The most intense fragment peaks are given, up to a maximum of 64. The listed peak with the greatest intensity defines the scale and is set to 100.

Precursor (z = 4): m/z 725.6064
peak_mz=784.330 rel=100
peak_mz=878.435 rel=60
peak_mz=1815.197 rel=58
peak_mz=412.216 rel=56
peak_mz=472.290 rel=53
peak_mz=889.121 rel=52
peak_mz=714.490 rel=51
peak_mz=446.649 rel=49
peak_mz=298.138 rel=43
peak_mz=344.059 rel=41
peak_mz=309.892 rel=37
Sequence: SAVSGPAEYLQHSIVPTM[Oxidation]HYQDSLPR
Confidence in the match: 0.45
Close rivals: SAVSGP[Oxidation]AEYLQHSIVPTMHYQDSLPR (prob. 0.05); SAVSGPAEYLQHSIVP[Oxidation]TMHYQDSLPR (prob. 0.05); other (prob. 0.45)
Same sequence; the site is what is uncertain.
Observed mass: 2898.396 Da
Marked peaks (best match):
peak_mz=784.330 rel=100 label=n/a
peak_mz=878.435 rel=60 label=y7+
peak_mz=1815.197 rel=58 label=n/a
peak_mz=412.216 rel=56 label=n/a
peak_mz=472.290 rel=53 label=y4+
peak_mz=889.121 rel=52 label=n/a
peak_mz=714.490 rel=51 label=n/a
peak_mz=446.649 rel=49 label=n/a
peak_mz=298.138 rel=43 label=n/a
peak_mz=344.059 rel=41 label=n/a
peak_mz=309.892 rel=37 label=n/a

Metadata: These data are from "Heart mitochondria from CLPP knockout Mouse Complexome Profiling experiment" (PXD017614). Organism of origin: Mus musculus. Sample details: material: heart mitochondria; extract: digitonin, BN-PAGE gel slices. The protein sample was treated with trypsin for digestion. Spectra were acquired on Q Exactive. Note that fragments of known charge are reported as if singly charged.